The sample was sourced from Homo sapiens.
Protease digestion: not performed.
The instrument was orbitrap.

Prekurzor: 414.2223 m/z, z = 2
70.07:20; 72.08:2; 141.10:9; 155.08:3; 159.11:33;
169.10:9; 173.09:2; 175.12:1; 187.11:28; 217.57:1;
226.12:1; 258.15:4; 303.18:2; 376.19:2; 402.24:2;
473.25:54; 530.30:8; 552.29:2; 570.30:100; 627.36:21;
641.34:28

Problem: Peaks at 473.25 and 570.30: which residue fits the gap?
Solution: The gap amounts to 97.05; the matching residue is proline (P) at residue mass 97.05.

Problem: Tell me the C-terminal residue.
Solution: Arginine (R).

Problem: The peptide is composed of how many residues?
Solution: A total of 9 residues.

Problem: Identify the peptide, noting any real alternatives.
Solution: SVAPPGGSR
Chance of being right: 99%

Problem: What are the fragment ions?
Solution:
| m/z | ion |
|---|---|
| 570.30 | y6 |
| 473.25 | y5 |
| 159.11 | a2 |
| 187.11 | b2 |
| 641.34 | y7 |
| 70.07 | imm P |
| 169.10 | b2-H2O |
| 258.15 | b3 |
| 155.08 | int PG |
| 376.19 | y4 |
| 72.08 | imm V |
| 552.29 | y6-H2O |
| 175.12 | y1 |

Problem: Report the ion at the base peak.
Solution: Ion: y6. m/z: 570.30. Corresponds to the last 6 residues (PPGGSR), charge 1+.